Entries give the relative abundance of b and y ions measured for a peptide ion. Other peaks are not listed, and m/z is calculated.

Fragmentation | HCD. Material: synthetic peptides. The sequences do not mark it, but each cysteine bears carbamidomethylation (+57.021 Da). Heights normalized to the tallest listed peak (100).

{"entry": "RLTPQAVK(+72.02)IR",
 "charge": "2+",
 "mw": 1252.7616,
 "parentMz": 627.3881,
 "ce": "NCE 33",
 "mass_to_charge": [175.119, 270.192, 288.203, 298.679, 334.198, 371.240, 442.272, 483.790, 488.319, 492.795, 587.388, 658.425, 667.389, 766.457, 786.483, 883.536, 966.573, 984.584, 1079.657, 1097.668],
 "height": [100.0, 8.5, 5.1, 5.2, 4.9, 11.2, 16.4, 12.3, 7.2, 3.7, 5.2, 10.8, 21.9, 52.4, 5.4, 59.5, 43.5, 34.5, 30.5, 44.9],
 "label": ["y1", "b2", "y2", "b5(2+)", "b6(2+)", "b3", "y7(2+)", "b8(2+)", "y3", "y8(2+)", "y4", "y5", "b6", "b7", "y6", "y7", "b8", "y8", "b9", "y9"]}

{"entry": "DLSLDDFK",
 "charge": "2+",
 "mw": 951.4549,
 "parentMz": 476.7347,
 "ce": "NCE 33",
 "mass_to_charge": [147.113, 229.118, 294.181, 316.150, 319.163, 409.208, 524.235, 637.319, 724.351, 837.435],
 "height": [16.5, 25.1, 61.0, 10.2, 0.4, 20.5, 26.8, 19.6, 100.0, 0.5],
 "label": ["y1", "b2", "y2", "b3", "y5(2+)", "y3", "y4", "y5", "y6", "y7"]}

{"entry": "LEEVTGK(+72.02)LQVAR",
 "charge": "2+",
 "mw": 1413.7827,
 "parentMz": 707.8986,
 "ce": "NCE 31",
 "mass_to_charge": [175.119, 243.134, 246.156, 345.224, 372.177, 393.745, 471.245, 472.780, 473.283, 522.314, 572.293, 586.367, 586.835, 629.314, 786.483, 829.430, 843.505, 942.514, 944.552, 1043.621, 1070.573, 1172.663, 1301.706],
 "height": [22.3, 88.6, 17.9, 14.3, 58.0, 1.2, 9.3, 7.1, 26.9, 0.4, 4.3, 32.9, 0.1, 1.2, 10.4, 2.6, 61.5, 0.5, 100.0, 25.6, 0.4, 27.8, 4.3],
 "label": ["y1", "b2", "y2", "y3", "b3", "y6(2+)", "b4", "y8(2+)", "y4", "y9(2+)", "b5", "y5", "y10(2+)", "b6", "y6", "b7", "y7", "b8", "y8", "y9", "b9", "y10", "y11"]}

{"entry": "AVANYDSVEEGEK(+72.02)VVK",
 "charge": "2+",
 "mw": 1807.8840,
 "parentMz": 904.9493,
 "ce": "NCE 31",
 "mass_to_charge": [147.113, 171.113, 242.150, 246.181, 345.250, 356.193, 519.256, 545.366, 634.283, 645.825, 674.408, 721.315, 727.357, 731.430, 782.362, 784.378, 820.384, 831.896, 860.472, 989.515, 1088.583, 1175.615, 1290.642, 1453.706, 1567.749, 1638.786],
 "height": [24.5, 100.0, 25.9, 15.6, 10.4, 26.4, 15.1, 18.1, 1.8, 2.7, 3.1, 3.4, 3.0, 40.6, 4.6, 1.7, 0.5, 1.4, 29.3, 65.8, 23.4, 29.4, 35.4, 16.2, 5.4, 6.2],
 "label": ["y1", "b2", "b3", "y2", "y3", "b4", "b5", "y4", "b6", "y11(2+)", "y5", "b7", "y12(2+)", "y6", "b14(2+)", "y13(2+)", "b8", "b15(2+)", "y7", "y8", "y9", "y10", "y11", "y12", "y13", "y14"]}

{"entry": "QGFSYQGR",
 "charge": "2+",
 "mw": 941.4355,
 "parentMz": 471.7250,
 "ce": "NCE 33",
 "mass_to_charge": [175.119, 186.087, 232.140, 262.135, 333.156, 360.199, 379.185, 523.262, 610.294, 757.363, 768.331, 814.384],
 "height": [46.7, 11.0, 44.0, 3.4, 6.2, 52.3, 1.8, 64.0, 100.0, 53.6, 2.4, 29.7],
 "label": ["y1", "b2", "y2", "y4(2+)", "b3", "y3", "y6(2+)", "y4", "y5", "y6", "b7", "y7"]}

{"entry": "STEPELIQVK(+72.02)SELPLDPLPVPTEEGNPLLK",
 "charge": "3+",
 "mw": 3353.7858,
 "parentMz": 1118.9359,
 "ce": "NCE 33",
 "mass_to_charge": [147.113, 260.197, 470.334, 544.225, 549.295, 584.377, 641.398, 647.356, 657.309, 770.393, 898.452, 899.483, 915.006, 971.548, 997.520, 1000.531, 1079.586, 1097.584, 1179.644, 1196.652, 1197.636, 1293.705, 1503.842, 1526.795, 1618.869, 1829.005],
 "height": [6.0, 3.6, 27.1, 2.8, 57.2, 4.8, 13.7, 5.8, 10.8, 10.7, 7.8, 12.7, 5.6, 2.9, 8.6, 10.1, 4.7, 100.0, 6.2, 5.3, 10.2, 92.8, 30.2, 5.2, 3.2, 4.7],
 "label": ["y1", "y2", "y4", "b5", "y10(2+)", "y5", "y6", "y12(2+)", "b6", "b7", "b8", "y8", "y17(2+)", "y18(2+)", "b9", "y9", "y20(2+)", "y10", "y21(2+)", "y11", "b10", "y12", "y14", "b13", "y15", "y17"]}

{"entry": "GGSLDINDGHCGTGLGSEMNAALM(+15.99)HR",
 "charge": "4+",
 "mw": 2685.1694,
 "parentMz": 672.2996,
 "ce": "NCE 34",
 "mass_to_charge": [115.050, 175.119, 202.082, 286.652, 312.178, 315.166, 322.171, 357.689, 414.711, 430.193, 459.213, 480.231, 572.297, 588.268, 616.779, 638.950, 643.334, 671.278, 673.321, 714.372, 780.867, 828.414, 959.455, 1088.498, 1175.530, 1232.551, 1341.549],
 "height": [11.2, 48.0, 64.2, 4.3, 35.4, 12.1, 11.0, 14.5, 12.2, 17.3, 40.8, 18.9, 68.3, 6.6, 14.1, 4.7, 86.0, 5.2, 5.8, 63.3, 7.6, 100.0, 54.8, 13.3, 8.6, 16.9, 6.0],
 "label": ["b2", "y1", "b3", "y4(2+)", "y2", "b4", "y5(2+)", "y6(2+)", "y7(2+)", "b5", "y3", "y8(2+)", "y4", "y10(2+)", "y11(2+)", "y18(3+)", "y5", "b14(2+)", "y12(2+)", "y6", "y15(2+)", "y7", "y8", "y9", "y10", "y11", "b14"]}

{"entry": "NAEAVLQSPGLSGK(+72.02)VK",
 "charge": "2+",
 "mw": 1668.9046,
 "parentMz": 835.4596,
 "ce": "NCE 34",
 "mass_to_charge": [147.113, 186.087, 246.181, 315.130, 386.167, 446.297, 485.235, 503.319, 590.351, 598.320, 703.435, 726.378, 760.456, 857.509, 944.541, 1072.600, 1185.684, 1284.752, 1355.789],
 "height": [7.0, 49.6, 3.0, 52.4, 69.4, 6.1, 32.3, 14.6, 20.6, 6.0, 4.5, 1.6, 8.6, 100.0, 68.4, 19.1, 51.8, 17.9, 11.4],
 "label": ["y1", "b2", "y2", "b3", "b4", "y3", "b5", "y4", "y5", "b6", "y6", "b7", "y7", "y8", "y9", "y10", "y11", "y12", "y13"]}

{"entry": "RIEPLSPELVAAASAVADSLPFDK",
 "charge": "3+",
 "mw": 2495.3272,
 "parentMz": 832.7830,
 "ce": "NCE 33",
 "mass_to_charge": [147.113, 262.140, 399.235, 409.208, 461.753, 506.261, 518.295, 567.830, 603.348, 609.372, 619.345, 638.867, 674.385, 696.404, 706.377, 717.901, 821.404, 838.473, 892.441, 922.499, 991.509, 1035.583, 1062.547, 1134.652, 1149.579, 1205.689, 1220.616, 1276.726, 1291.653, 1347.763, 1362.690],
 "height": [7.8, 14.2, 10.0, 8.7, 13.1, 100.0, 38.9, 45.8, 41.4, 8.6, 6.2, 19.7, 6.3, 26.4, 11.9, 2.9, 15.2, 1.5, 20.2, 52.8, 21.3, 51.4, 17.2, 19.5, 21.5, 7.7, 11.1, 4.1, 7.3, 3.3, 4.9],
 "label": ["y1", "y2", "b3", "y3", "b8(2+)", "y4", "b9(2+)", "b10(2+)", "b11(2+)", "b5", "y5", "b12(2+)", "b13(2+)", "b6", "y6", "b14(2+)", "y7", "b17(2+)", "y8", "b8", "y9", "b9", "y10", "b10", "y11", "b11", "y12", "b12", "y13", "b13", "y14"]}

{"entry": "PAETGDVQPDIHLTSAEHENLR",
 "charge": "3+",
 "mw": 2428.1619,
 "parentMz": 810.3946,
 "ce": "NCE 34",
 "mass_to_charge": [169.097, 175.119, 288.203, 298.140, 399.187, 402.246, 456.209, 531.289, 571.236, 630.796, 653.829, 668.347, 670.304, 687.338, 710.371, 767.884, 797.390, 798.363, 816.410, 816.897, 868.427, 929.974, 955.459, 1010.443, 1015.998, 1056.507, 1066.522, 1123.527, 1131.043, 1166.562, 1169.591, 1306.650, 1419.734, 1534.761, 1631.814, 1632.786],
 "height": [77.5, 25.6, 7.9, 47.6, 13.1, 11.4, 9.7, 8.7, 26.6, 4.5, 14.6, 33.3, 8.1, 5.0, 18.9, 4.7, 14.5, 12.1, 46.3, 44.9, 17.3, 7.0, 40.4, 13.9, 13.2, 100.0, 19.4, 10.0, 6.3, 5.0, 62.7, 45.3, 11.3, 5.7, 45.5, 29.6],
 "label": ["b2", "y1", "y2", "b3", "b4", "y3", "b5", "y4", "b6", "b12(2+)", "y11(2+)", "y5", "b7", "b13(2+)", "y12(2+)", "y13(2+)", "y6", "b8", "y14(2+)", "b16(2+)", "y7", "y16(2+)", "y8", "b10", "y18(2+)", "y9", "y19(2+)", "b11", "y20(2+)", "y21(2+)", "y10", "y11", "y12", "y13", "y14", "b16"]}

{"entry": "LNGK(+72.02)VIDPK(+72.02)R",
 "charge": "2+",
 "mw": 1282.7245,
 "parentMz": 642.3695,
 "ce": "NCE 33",
 "mass_to_charge": [175.119, 228.134, 285.156, 375.235, 455.256, 472.288, 485.272, 500.295, 584.340, 587.315, 700.399, 799.467, 999.583, 1056.605, 1170.648],
 "height": [20.9, 10.4, 12.0, 1.2, 5.4, 100.0, 7.8, 1.1, 2.4, 21.6, 43.4, 53.0, 7.9, 29.0, 4.9],
 "label": ["y1", "b2", "b3", "y2", "b8(2+)", "y3", "b4", "y7(2+)", "b5", "y4", "y5", "y6", "y7", "y8", "y9"]}

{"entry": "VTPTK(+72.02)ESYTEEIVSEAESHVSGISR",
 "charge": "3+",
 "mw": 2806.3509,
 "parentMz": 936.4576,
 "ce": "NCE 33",
 "mass_to_charge": [175.119, 201.123, 262.151, 378.212, 399.224, 421.728, 432.257, 519.289, 521.767, 586.289, 618.357, 629.805, 669.309, 679.339, 725.851, 735.881, 755.416, 800.402, 842.448, 864.924, 971.490, 996.979, 1040.495, 1042.528, 1105.016, 1171.570, 1205.074, 1255.598, 1258.602, 1357.671, 1470.755, 1599.797, 1728.840],
 "height": [100.0, 18.0, 13.4, 6.4, 24.5, 8.8, 16.9, 60.4, 9.6, 3.5, 27.7, 15.4, 7.0, 12.7, 11.2, 11.5, 22.1, 7.3, 39.9, 5.3, 37.7, 8.0, 18.5, 51.8, 14.4, 29.7, 5.5, 8.0, 92.9, 57.7, 11.4, 5.6, 7.3],
 "label": ["y1", "b2", "y2", "y7(2+)", "b4", "y8(2+)", "y4", "y5", "y10(2+)", "y11(2+)", "y6", "y12(2+)", "b11(2+)", "y13(2+)", "b12(2+)", "y14(2+)", "y7", "y15(2+)", "y8", "y16(2+)", "y9", "y18(2+)", "y19(2+)", "y10", "y20(2+)", "y11", "y21(2+)", "y22(2+)", "y12", "y13", "y14", "y15", "y16"]}